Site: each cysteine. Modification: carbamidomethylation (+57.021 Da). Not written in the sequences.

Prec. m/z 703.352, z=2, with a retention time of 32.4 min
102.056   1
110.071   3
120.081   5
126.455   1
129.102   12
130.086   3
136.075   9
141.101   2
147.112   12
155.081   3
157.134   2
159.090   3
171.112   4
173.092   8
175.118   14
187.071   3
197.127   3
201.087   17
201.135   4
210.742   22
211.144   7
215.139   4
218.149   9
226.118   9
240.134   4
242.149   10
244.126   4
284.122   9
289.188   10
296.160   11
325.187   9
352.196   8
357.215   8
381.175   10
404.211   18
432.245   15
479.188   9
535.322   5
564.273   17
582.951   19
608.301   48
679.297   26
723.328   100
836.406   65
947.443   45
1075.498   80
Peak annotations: 147.112 -> y1 +K | 218.149 -> y2 +A | 289.188 -> y3 +A | 404.211 -> y4 +D | 608.301 -> y6 +GF | 723.328 -> y7 +D | 836.406 -> y8 +L | 201.087 -> b2 +EA | 129.102 -> y1-H2O | 130.086 -> y1-NH3 | 947.443 -> y9-NH3 | 1075.498 -> y10-NH3 | 296.160 -> b3-H2O | 102.056 -> a1 | 173.092 -> a2 | 187.071 -> int DA | 242.149 -> int IQ | 120.081 -> imm(F)
Best hit: EAIQQLDGFDAAK
Match confidence: 0.99
Chemical formula: C61H96N16O22
Calculated mass: 1404.6885 Da
Intensity explained: 66%
Stretches of unproven order: E1-A2, I3-Q5, G8-F9

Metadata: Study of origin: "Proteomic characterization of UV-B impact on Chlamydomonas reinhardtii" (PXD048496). Sample: Chlamydomonas reinhardtii. Experimental condition: material: cells, membrane-enriched pellet; treatment: control (UV-B blocked); time: 16 h; medium: High Salt Medium. Proteolysis was carried out with trypsin. Instrument = Q Exactive HF.